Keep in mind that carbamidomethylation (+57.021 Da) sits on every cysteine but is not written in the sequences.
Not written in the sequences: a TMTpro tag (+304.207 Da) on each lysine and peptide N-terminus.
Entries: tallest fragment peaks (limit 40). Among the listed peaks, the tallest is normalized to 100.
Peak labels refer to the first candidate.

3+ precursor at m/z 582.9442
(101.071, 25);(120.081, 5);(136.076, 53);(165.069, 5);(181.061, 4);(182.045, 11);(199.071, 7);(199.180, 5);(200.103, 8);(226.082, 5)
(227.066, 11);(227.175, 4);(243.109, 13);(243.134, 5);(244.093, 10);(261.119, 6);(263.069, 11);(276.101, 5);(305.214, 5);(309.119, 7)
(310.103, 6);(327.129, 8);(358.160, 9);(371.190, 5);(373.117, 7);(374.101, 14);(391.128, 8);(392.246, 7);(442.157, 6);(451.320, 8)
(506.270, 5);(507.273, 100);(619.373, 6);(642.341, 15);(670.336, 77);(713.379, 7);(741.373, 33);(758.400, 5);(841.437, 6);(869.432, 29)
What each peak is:
261.119 y2
392.246 b1
507.273 b2
670.336 b3
741.373 b4
869.432 b5
243.109 y2-18
244.093 y2-17
391.128 y3-17
642.341 a3
713.379 a4
841.437 a5
199.180 int(LL-28)
200.103 int(AQ)
227.175 int(LL)
243.134 int(LE)
263.069 int(DM[Oxidation])
276.101 int(M[Oxidation]Q)
358.160 int(LED)
101.071 imm. Q
136.076 imm. Y
305.214 cleaved tag
First choice: SDYAQLLEDM[Oxidation]QN - almost certain, 99%
Modifications: oxidation on M10 | Formula: C67[13C]7H116N16[15N]2O28S | Monoisotopic mass: 1745.8103 Da | Precursor mass error: +0.3 ppm | Bond coverage: 6 of 11 | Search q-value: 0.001 | Protein's organism: Homo sapiens

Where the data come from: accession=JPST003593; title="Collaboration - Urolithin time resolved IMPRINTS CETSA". Source organism: Homo sapiens. Recorded for this sample: strain: HEK293; material: cells; fraction: 2. The protease here was trypsin. MS instrument: Q Exactive | fragmentation: HCD.